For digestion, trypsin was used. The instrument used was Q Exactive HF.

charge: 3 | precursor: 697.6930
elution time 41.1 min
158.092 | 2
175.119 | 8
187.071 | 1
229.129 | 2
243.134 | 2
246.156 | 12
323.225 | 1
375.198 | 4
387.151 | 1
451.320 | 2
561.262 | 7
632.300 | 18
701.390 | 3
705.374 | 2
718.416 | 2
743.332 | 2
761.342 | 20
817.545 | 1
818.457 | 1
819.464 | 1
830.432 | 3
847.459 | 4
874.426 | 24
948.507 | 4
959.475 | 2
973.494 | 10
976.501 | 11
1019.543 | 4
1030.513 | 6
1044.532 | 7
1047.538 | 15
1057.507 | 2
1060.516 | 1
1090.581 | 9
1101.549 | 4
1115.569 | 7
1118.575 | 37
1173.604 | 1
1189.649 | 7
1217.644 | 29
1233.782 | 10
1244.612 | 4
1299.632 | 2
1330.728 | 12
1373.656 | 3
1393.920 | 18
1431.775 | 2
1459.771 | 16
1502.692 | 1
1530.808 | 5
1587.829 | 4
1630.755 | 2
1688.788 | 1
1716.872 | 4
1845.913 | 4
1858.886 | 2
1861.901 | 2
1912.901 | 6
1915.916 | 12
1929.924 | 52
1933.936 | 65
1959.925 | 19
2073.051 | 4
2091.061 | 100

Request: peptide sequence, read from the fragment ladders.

Precursor (3+) at m/z 697.6930: neutral mass 2090.057 Da.

y series, C-terminal end first, starting from the mass of water plus a proton (19.018):
y1 175.119: +156.101 = R
y2 246.156: +71.037 = A
y3 375.198: +129.042 = E
y(n) 561.262: +186.064 = tentatively W, or A + D, or E + G, order unknown
y(n) 632.300: +71.038 = A
y(n) 761.342: +129.042 = E
y(n) 874.426: +113.084 = L/I
y(n) 973.494: +99.068 = V
y(n) 1044.532: +71.038 = A
y(n) 1115.569: +71.037 = A
y(n) 1244.612: +129.043 = E
y(n) 1373.656: +129.044 = E
y(n) 1502.692: +129.036 = E
y(n) 1630.755: +128.063 = Q
Remaining mass between the last y ion and MH+: 460.31 = R with the terminal +304.21

We read the b series from the N-terminus, starting from a proton (1.007):
b(n) 718.416: +717.409 = an unread stretch
b(n) 847.459: +129.043 = E
b(n) 976.501: +129.042 = E
b(n) 1047.538: +71.037 = A
b(n) 1118.575: +71.037 = A
b(n) 1217.644: +99.069 = V
b(n) 1330.728: +113.084 = L/I
b(n) 1459.771: +129.043 = E
b(n) 1530.808: +71.037 = A
b(n) 1587.829: +57.021 = G
b(n) 1716.872: +129.043 = E
b(n) 1845.913: +129.041 = E
Remainder from the last b ion to MH+ minus water: 227.14 = tentatively A + R, or L/I + N, or Q + V, order unknown

The matched peptide is (tmtpro)-RQEEEAAVLEAGEEAR, calculated mass 2090.056 Da. The ladders do not distinguish L from I.

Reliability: 99%
Peak assignments: y1-NH3 = 158.09; y1 = 175.12; internal-GE = 187.07; y2-NH3 = 229.13; internal-LE = 243.13; y2 = 246.16; y3 = 375.20; internal-QEE = 387.15; y5 = 561.26; y6 = 632.30; b3-NH3 = 701.39; b3 = 718.42; y7-H2O = 743.33; y7 = 761.34; a4 = 819.46; b4-NH3 = 830.43; b4 = 847.46; y8 = 874.43; a5 = 948.51; b5-NH3 = 959.48; y9 = 973.49; b5 = 976.50; a6 = 1019.54; b6-NH3 = 1030.51; y10 = 1044.53; b6 = 1047.54; a7 = 1090.58; b7-NH3 = 1101.55; y11 = 1115.57; b7 = 1118.58; a8 = 1189.65; b8 = 1217.64; y12 = 1244.61; b9 = 1330.73; y13 = 1373.66; a10 = 1431.78; b10 = 1459.77; y14 = 1502.69; b11 = 1530.81; b12 = 1587.83; y15 = 1630.76; b13 = 1716.87; b14 = 1845.91; p = 2091.06